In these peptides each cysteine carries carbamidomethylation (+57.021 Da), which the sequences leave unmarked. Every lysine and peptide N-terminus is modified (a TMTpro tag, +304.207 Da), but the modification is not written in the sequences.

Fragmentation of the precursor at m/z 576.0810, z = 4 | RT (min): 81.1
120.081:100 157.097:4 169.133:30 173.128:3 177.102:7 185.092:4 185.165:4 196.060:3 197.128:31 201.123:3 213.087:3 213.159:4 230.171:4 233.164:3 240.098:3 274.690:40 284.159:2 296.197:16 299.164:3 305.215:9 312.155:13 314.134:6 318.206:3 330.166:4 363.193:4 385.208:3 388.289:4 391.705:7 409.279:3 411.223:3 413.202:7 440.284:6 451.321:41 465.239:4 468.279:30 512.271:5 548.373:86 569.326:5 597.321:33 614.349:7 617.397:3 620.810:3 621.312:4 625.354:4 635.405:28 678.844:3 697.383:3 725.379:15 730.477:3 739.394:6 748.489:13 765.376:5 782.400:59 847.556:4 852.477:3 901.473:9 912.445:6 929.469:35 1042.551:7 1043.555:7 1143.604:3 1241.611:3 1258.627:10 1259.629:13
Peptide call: YEQGFITDPVVLSPK [confident]
Modified residues: only the fixed ones
Elemental formula: C95[13C]14H171N19[15N]4O30
Precursor mass error: +1.5 ppm
Intensity explained: 90%
Protein: Inosine-5'-monophosphate dehydrogenase 2 (IMPDH2, P12268)
Location: 110-124
Taxon: Homo sapiens
Observed mass: 2300.295 Da
Ions assigned: 451.321 y1 | 548.373 y2 | 274.690 y2^2 | 635.405 y3 | 318.206 y3^2 | 748.489 y4 | 847.556 y5 | 468.279 b1 | 597.321 b2 | 725.379 b3 | 782.400 b4 | 929.469 b5 | 1042.551 b6 | 1143.604 b7 | 1258.627 b8 | 617.397 y3-18 | 730.477 y4-18 | 765.376 b4-17 | 912.445 b5-17 | 1241.611 b8-17 | 440.284 a1 | 569.326 a2 | 697.383 a3 | 901.473 a5 | 157.097 int(SP-28) | 169.133 int(PV-28) | 173.128 int(LS-28) | 185.092 int(SP) | 185.165 int(VL-28) | 197.128 int(PV) | 201.123 int(LS) | 213.087 int(DP) | 213.159 int(VL) | 296.197 int(PVV) | 312.155 int(DPV) | 314.134 int(TDP) | 330.166 int(ITD) | 409.279 int(PVVL) | 411.223 int(DPVV) | 413.202 int(TDPV) | 120.081 F immonium | 305.215 tag ion | 1043.555 b6 iso1 | 1259.629 b8 iso1

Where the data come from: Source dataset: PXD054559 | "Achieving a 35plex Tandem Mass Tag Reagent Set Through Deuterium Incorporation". Sample from Homo sapiens. For digestion, trypsin was used. The spectra were recorded with HCD fragmentation.